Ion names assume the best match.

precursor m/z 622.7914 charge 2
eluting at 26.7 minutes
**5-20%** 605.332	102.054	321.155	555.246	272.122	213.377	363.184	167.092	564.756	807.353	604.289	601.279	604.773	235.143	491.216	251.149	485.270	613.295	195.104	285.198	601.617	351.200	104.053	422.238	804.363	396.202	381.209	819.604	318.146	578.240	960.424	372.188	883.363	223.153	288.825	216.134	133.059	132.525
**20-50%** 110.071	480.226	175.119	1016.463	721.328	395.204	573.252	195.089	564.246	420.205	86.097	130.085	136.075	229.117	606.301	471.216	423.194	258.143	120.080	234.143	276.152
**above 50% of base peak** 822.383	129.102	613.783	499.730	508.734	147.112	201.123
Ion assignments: E immonium 102.054, H immonium 110.071, y1-H2O 129.102, y1-NH3 130.085, y1 147.112, a2 201.123, b2 229.117, a3 258.143, y2 276.152, y3 363.184, y4 420.205, b4 423.194, y9-H2O 2+ 471.216, y9 2+ 480.226, y10-H2O 2+ 499.730, y10 2+ 508.734, y11-H2O 2+ 564.246, y11 2+ 573.252, y6 606.301, parent-H2O 2+ 613.783, y7 721.328, y8-H2O 804.363, b8-H2O 807.353, y8 822.383, y10 1016.463
Proposed sequence: VEGHTDSVGSEK
Confidence in the match: firm
Mods: none; Elemental formula: C50H81N15O22; Calculated monoisotopic mass: 1243.5681 Da; Matched intensity: 62%; Backbone bonds with an ion: 10 of 11; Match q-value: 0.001; Peptide ends: one end was not made by the enzyme

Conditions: Taxon: Maribacter sp. MAR_2009_72. Conditions of this sample: strain: MAR_2009_72 (DSM 29384); material: cells; medium: HaHa_100V with 0.3 g/L casamino acids; treatment: galactose; dose: 2 g/L; time: harvest at OD600 0.25. The protease used was trypsin. Fragment spectra were generated by HCD and measured on Q Exactive HF.